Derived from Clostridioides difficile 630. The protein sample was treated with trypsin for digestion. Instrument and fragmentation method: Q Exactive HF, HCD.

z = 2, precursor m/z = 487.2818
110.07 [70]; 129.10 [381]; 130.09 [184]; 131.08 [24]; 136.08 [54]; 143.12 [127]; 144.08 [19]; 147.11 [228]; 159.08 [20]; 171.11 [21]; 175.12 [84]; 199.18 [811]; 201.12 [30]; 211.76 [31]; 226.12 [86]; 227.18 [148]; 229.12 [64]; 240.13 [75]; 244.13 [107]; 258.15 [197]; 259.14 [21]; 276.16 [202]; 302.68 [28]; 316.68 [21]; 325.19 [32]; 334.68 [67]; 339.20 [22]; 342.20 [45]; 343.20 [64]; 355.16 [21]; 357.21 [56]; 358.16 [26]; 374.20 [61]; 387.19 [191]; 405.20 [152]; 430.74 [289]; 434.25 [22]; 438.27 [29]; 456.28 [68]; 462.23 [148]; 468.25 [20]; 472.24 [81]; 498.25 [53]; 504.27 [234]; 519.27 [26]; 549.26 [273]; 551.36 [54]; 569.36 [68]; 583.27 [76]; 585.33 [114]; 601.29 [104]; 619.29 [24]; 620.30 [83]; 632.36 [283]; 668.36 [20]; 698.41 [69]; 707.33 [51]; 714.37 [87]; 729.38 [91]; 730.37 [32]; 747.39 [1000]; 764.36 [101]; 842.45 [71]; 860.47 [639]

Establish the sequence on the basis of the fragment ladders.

The precursor m/z of 487.2818 at charge 2+ translates to a neutral mass of 972.549 Da.

The y series goes from the C-terminus, and its starting value is water plus a proton (19.018):
y1 147.11: +128.09 = K
y3 405.20: +258.09 = tentatively E + E
y4 504.27: +99.07 = V
y5 632.36: +128.09 = K
y6 747.39: +115.03 = D
y7 860.47: +113.08 = L/I
Subtracting the last y ion from MH+: 113.09 = L/I

b ions: N-terminus first, starting mass one proton (1.007):
b2 227.18: +226.17 = tentatively L/I + L/I
b3 342.20: +115.02 = D
b5 569.36: +227.16 = a gap that could be K + V
b6 698.41: +129.05 = E
MH+ minus water minus the last b ion: 257.14 = a gap that could be A + W, or E + K, or R + T

From b 698.41, y 147.11 and the neutral mass: 129.04 = E

So the match is ILDKVEEK, and its mass works out to 972.549 Da. Telling L from I takes more than these masses.

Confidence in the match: very high
Identified fragments: {"y1": 147.11, "y3": 405.20, "y4": 504.27, "y5": 632.36, "y5 2+": 316.68, "y6": 747.39, "y6 2+": 374.20, "y7": 860.47, "y7 2+": 430.74, "b2": 227.18, "b3": 342.20, "b5": 569.36, "b6": 698.41, "y1-H2O": 129.10, "y1-NH3": 130.09, "y2-H2O": 258.15, "y3-H2O": 387.19, "y6-H2O": 729.38, "y6-NH3": 730.37, "y7-H2O": 842.45, "b5-H2O": 551.36, "a2": 199.18, "int LD-CO": 201.12, "int LD": 229.12, "int DK": 244.13, "int DKV": 343.20, "int LDK": 357.21, "int VEE": 358.16, "int LDKV": 456.28, "int DKVE": 472.24}